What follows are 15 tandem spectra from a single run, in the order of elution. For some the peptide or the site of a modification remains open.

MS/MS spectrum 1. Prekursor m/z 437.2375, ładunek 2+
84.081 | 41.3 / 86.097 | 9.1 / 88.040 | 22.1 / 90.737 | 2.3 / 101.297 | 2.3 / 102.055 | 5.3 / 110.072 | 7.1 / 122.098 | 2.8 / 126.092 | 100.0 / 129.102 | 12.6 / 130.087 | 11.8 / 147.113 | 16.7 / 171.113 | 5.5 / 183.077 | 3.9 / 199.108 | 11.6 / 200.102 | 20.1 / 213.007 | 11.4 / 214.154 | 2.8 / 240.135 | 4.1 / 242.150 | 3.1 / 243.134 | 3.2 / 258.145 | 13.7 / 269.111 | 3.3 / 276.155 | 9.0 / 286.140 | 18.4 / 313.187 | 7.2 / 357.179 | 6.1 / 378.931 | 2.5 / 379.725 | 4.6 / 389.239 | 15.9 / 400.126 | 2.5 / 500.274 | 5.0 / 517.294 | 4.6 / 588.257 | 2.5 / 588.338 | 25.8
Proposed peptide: DK[Acetyl]AQIEK
Assignment confidence: firm, 99%
Also possible: none
Peak labels: 84.081 K-NH3 immonium, 86.097 L/I immonium, 88.040 a1, 102.055 E immonium, 126.092 K(ac)-NH3 immonium, 129.102 y1-H2O, 130.087 y1-NH3, 147.113 y1, 258.145 a2, 269.111 b2-NH3, 276.155 y2, 286.140 b2, 313.187 int. AQI, 357.179 b3, 379.725 y6 2+, 389.239 y3, 500.274 y4-NH3, 517.294 y4, 588.338 y5

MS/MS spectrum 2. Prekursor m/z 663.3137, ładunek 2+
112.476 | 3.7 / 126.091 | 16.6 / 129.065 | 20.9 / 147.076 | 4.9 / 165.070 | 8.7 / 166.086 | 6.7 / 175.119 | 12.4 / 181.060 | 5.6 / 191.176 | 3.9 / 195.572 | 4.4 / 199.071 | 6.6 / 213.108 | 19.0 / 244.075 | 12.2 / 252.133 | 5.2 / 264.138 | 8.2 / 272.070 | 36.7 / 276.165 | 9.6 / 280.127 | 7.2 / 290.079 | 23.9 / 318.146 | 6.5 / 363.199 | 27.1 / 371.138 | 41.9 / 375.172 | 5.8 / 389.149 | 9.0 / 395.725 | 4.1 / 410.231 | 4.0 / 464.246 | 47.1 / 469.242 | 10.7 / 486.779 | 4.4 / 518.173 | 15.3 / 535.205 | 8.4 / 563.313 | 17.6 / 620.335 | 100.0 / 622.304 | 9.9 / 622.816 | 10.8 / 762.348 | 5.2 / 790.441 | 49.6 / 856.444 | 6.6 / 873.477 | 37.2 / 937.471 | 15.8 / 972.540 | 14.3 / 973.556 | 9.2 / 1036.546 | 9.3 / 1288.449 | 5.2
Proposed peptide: EC[Carbamidomethyl]VM[Oxidation]K[Acetyl]GVTSTR
Assignment confidence: firm, 99%
Also possible: none
Peak labels: 126.091 K(ac)-NH3 immonium, 175.119 y1, 272.070 b2-H2O, 276.165 y2, 290.079 b2, 318.146 int. M[Oxidation]K[Acetyl], 363.199 y3, 371.138 b3-H2O, 375.172 int. M[Oxidation]K[Acetyl]G, 389.149 b3, 395.725 y7 2+, 464.246 y4, 469.242 y8 2+, 518.173 b4-H2O, 563.313 y5, 620.335 y6, 790.441 y7, 873.477 y8-CH4SO, 937.471 y8, 972.540 y9-CH4SO, 1036.546 y9

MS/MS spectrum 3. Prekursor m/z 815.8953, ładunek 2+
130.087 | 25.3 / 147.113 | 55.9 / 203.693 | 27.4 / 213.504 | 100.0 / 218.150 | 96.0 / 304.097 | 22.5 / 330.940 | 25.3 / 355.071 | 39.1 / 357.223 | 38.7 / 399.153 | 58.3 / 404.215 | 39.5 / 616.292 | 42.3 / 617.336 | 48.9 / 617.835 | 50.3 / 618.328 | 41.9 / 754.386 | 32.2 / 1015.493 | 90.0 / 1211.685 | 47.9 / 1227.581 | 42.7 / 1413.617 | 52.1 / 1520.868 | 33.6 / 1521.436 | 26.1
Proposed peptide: TVRPANDFNPDADAK
Assignment confidence: good, 90%
Also possible: none
Peak labels: 130.087 y1-NH3, 147.113 y1, 218.150 y2, 357.223 b3, 399.153 int. PDAD, 404.215 y4, 616.292 y6, 754.386 b7, 1015.493 b9, 1227.581 b11, 1413.617 b13

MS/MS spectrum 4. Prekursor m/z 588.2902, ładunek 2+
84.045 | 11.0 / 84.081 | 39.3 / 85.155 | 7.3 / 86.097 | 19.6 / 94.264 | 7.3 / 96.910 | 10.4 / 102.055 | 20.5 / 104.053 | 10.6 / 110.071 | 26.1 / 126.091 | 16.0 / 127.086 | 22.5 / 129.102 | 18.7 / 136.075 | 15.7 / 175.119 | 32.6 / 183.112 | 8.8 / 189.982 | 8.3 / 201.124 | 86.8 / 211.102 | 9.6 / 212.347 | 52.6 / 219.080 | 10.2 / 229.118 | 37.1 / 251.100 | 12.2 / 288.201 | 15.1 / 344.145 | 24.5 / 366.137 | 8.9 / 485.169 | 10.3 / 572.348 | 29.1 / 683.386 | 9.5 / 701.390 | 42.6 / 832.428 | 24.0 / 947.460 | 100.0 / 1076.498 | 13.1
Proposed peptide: VEDMENK[Acetyl]IR
Assignment confidence: firm, 99%
Also possible: none
Peak labels: 84.045 E-H2O immonium, 86.097 L/I immonium, 102.055 E immonium, 104.053 M immonium, 126.091 K(ac)-NH3 immonium, 175.119 y1, 201.124 a2, 229.118 b2, 288.201 y2, 344.145 b3, 572.348 y4, 683.386 y5-H2O, 701.390 y5, 832.428 y6, 947.460 y7, 1076.498 y8

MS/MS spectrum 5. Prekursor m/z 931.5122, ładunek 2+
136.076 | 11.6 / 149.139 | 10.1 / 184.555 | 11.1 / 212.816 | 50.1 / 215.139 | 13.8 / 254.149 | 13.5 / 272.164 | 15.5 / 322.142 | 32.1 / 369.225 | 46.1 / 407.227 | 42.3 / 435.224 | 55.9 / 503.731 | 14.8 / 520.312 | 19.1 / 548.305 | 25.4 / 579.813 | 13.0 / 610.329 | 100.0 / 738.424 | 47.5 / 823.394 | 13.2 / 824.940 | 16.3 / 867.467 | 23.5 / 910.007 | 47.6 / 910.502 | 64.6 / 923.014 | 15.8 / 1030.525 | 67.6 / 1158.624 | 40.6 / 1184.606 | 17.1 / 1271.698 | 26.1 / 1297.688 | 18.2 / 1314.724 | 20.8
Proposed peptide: ITGYIIK[Acetyl]YEKPGSPPR isolated at M+1
Assignment confidence: firm, 99%
Also possible: none
Peak labels: 136.076 Y immonium, 215.139 b2, 254.149 b3-H2O, 272.164 b3, 322.142 int. TGY, 369.225 y3, 407.227 a4, 435.224 b4, 520.312 a5, 548.305 b5, 610.329 y6, 738.424 y7, 867.467 y8, 1030.525 y9

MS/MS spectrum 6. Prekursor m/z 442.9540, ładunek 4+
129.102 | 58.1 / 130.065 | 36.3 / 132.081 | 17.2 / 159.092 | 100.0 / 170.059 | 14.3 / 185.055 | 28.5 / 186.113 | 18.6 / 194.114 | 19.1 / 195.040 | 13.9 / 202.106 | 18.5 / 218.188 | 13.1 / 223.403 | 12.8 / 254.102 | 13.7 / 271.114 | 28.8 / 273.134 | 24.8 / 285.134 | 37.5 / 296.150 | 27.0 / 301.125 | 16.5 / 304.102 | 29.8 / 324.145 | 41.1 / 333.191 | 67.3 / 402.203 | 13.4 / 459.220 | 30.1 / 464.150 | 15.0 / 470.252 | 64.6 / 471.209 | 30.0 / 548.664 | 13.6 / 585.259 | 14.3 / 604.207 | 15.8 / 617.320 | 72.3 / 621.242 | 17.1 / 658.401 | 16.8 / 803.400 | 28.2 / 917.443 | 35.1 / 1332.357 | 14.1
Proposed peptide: DNNHSQGVNWFHWK
Assignment confidence: good, 90%
Also possible: none
Peak labels: 129.102 y1-H2O, 159.092 W immonium, 285.134 int. FH, 296.150 int. HW-CO, 324.145 int. HW, 333.191 y2, 402.203 y5 2+, 459.220 y6 2+, 464.150 b4-NH3, 470.252 y3, 585.259 int. NWFH, 617.320 y4, 803.400 y5, 917.443 y6

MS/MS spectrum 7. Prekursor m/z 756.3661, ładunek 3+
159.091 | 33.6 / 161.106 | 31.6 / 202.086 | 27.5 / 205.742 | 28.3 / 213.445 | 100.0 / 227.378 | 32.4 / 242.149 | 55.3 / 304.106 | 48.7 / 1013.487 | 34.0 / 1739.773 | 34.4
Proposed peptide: K[Acetyl]AAGIDEQENWHEGKENIR isolated at M+1
Assignment confidence: speculative, 35%
Also possible: another sequence or form (fair, 65%)
Peak labels: 159.091 W immonium, 242.149 b2

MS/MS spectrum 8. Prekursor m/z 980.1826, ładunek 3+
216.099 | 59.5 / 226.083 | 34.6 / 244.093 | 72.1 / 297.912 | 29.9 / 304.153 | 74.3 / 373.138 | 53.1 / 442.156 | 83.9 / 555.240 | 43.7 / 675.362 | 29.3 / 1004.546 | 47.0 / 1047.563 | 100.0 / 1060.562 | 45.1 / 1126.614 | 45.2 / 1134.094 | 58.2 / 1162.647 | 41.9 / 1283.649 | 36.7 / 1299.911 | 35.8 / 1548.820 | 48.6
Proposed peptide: NEESLVFVQTDKPIYKPEQTVK[Carbamyl]FR
Assignment confidence: speculative, 15%
Also possible: NEESLVFVQTDKPIYK[Carbamyl]PEQTVKFR (speculative, 10%); NEESLVFVQTDK[Carbamyl]PIYKPEQTVKFR (speculative, 5%); another sequence or form (fair, 70%)
These differ only in where the modification sits.
Peak labels for the first candidate: 216.099 a2, 226.083 b2-H2O, 244.093 b2, 373.138 b3, 442.156 b4-H2O, 555.240 b5-H2O, 1047.563 y8, 1060.562 y17 2+, 1134.094 y18 2+

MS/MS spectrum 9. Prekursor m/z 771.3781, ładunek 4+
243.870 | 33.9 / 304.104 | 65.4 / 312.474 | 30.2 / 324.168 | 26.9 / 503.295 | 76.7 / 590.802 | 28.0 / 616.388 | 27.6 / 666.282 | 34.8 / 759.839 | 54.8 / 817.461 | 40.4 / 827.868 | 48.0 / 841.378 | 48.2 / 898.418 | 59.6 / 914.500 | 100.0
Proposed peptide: KDYEFMWNPHLGYILTC[Carbamidomethyl]PSNLGTGLR
Assignment confidence: tentative, 60%
Also possible: another sequence or form (tentative, 40%)
Peak labels: 503.295 y5, 616.388 y6, 666.282 b5-NH3, 759.839 b12 2+, 817.461 y8, 841.378 b13 2+, 914.500 y9

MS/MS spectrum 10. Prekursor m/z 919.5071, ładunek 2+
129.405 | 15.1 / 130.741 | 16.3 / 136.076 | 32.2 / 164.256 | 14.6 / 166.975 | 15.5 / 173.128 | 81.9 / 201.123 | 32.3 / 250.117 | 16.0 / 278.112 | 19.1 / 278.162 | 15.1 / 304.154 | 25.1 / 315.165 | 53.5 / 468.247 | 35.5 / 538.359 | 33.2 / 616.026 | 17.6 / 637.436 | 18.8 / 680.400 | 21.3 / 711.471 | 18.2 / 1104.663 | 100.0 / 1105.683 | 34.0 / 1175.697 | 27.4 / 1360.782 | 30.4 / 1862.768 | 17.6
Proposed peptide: SINYGQAPLTLLVGYTK
Assignment confidence: good, 90%
Also possible: none
Peak labels: 136.076 Y immonium, 173.128 a2, 201.123 b2, 250.117 int. NY-CO, 278.112 int. NY, 315.165 b3, 468.247 y4, 538.359 int. PLTLL, 680.400 y6, 1104.663 y10, 1175.697 y11, 1360.782 y13

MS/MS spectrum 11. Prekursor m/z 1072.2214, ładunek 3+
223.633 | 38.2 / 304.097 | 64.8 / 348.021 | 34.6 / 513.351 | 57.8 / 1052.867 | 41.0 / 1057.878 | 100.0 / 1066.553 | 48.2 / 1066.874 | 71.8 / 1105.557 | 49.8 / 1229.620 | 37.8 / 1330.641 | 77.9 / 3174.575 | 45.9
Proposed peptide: no peptide assigned

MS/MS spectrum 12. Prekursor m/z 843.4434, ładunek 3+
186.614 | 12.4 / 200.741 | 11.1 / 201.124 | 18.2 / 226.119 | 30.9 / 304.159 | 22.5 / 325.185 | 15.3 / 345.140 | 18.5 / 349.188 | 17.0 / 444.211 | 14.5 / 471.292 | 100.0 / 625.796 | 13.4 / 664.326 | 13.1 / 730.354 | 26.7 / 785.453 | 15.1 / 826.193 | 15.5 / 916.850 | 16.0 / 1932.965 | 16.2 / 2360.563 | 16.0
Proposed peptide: VTGADVPMPYAK[Acetyl]ILEDNSIPQVK isolated at M+1
Assignment confidence: tentative, 60%
Also possible: another sequence or form (tentative, 40%)
Peak labels: 201.124 b2, 325.185 int. PQV, 345.140 int. TGAD, 444.211 b5, 471.292 y4, 730.354 int. PMPYAK[Acetyl], 785.453 y7

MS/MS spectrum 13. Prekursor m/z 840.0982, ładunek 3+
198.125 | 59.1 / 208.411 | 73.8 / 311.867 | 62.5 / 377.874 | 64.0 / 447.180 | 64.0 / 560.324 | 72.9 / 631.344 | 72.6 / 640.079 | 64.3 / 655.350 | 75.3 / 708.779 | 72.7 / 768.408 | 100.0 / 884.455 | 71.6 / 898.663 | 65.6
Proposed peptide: SGENFK[Acetyl]LLYDLADQLHAAVGASR isolated at M+1
Assignment confidence: tentative, 60%
Also possible: another sequence or form (tentative, 40%)
Peak labels: 560.324 y6, 631.344 y7, 768.408 y8

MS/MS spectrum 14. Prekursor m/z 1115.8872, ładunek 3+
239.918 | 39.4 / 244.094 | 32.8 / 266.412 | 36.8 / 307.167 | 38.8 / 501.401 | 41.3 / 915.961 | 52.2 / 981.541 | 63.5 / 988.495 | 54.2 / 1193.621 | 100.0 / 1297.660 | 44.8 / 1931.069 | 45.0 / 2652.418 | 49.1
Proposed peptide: VFHYVLDNLVNVMNGYC[Carbamidomethyl]LPDPFFSSK[Acetyl]VK isolated at M+1
Assignment confidence: speculative, 35%
Also possible: VFHYVLDNLVNVMNGYC[Carbamidomethyl]LPDPFFSSKVK[Acetyl] isolated at M+1 (speculative, 15%); VFHYVLDNLVNVMN[Deamidated]GYC[Carbamidomethyl]LPDPFFSSK[Acetyl]VK (speculative, 10%); another sequence or form (tentative, 40%)
Peak labels for the first candidate: 981.541 y8, 988.495 b8, 1193.621 y10, 1297.660 b11-NH3

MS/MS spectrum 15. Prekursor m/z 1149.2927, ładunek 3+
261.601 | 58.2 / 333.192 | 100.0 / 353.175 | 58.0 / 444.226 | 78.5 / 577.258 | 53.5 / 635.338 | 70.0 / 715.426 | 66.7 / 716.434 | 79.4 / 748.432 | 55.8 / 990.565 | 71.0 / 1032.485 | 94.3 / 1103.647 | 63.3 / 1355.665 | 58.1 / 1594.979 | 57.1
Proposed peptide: EVVHK[Acetyl]IIELLNVTELTQNALINDELVEWK isolated at M+1
Assignment confidence: tentative, 60%
Also possible: another sequence or form (tentative, 40%)
Peak labels: 333.192 y2, 444.226 y3-H2O, 715.426 b12 2+, 748.432 b6, 990.565 b8, 1032.485 y8, 1103.647 b9

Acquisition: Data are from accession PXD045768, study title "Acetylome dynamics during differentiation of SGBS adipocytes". The origin of the sample is Homo sapiens. Experimental condition: strain: SGBS; material: differentiating adipocytes (cells); treatment: adipogenic differentiation; extract: acetyl-lysine immunoaffinity enriched peptides. The protease here was trypsin. MS/MS acquired on Q Exactive HF.